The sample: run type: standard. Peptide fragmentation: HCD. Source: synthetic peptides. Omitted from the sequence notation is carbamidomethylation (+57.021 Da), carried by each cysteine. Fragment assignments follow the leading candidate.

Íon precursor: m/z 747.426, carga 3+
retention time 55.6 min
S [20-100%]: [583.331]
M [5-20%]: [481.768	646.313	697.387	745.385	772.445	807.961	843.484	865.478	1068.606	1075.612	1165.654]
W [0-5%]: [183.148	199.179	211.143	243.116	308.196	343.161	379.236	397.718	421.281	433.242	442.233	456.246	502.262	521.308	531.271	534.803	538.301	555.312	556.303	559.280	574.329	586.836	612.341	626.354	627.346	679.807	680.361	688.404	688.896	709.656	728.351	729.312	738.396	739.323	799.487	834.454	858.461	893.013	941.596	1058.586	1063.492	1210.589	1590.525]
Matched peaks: 502.262 is y(6), 559.280 is y(7) +G, 646.313 is y(8) +S, 745.385 is y(9) +V, 858.461 is y(10) +L, 1068.606 is y(12) +PL, 534.803 is y(12)^2+, 1165.654 is y(13) +P, 583.331 is y(13)^2+, 688.404 is y(15)^2+ +PI, 772.445 is y(17)^2+ +PA, 807.961 is y(18)^2+ +A, 843.484 is y(19)^2+ +A, 893.013 is y(20)^2+ +V, 343.161 is b(3) +LND, 456.246 is b(4) +L, 555.312 is b(5) +V, 626.354 is b(6) +A, 697.387 is b(7) +A, 865.478 is b(9) +PA, 1075.612 is b(11) +PI, 728.351 is y(9)-NH3, 574.329 is y(13)-H2O^2+, 680.361 is b(7)-NH3, 1058.586 is b(11)-NH3, 183.148 is int. PI-CO, 211.143 is int. PI, 308.196 is int. PIP, 379.236 is int. PAPI, 421.281 is int. IPPL, 442.233 is int. NDLV
Leading candidate: LNDLVAAPAPIPPLLVSGGPGSGK (0.99)
Modifications: none
Elemental formula: C102H170N26O30
Monoisotopic mass: 2239.2576 Da
Cleavages seen: 13 of 23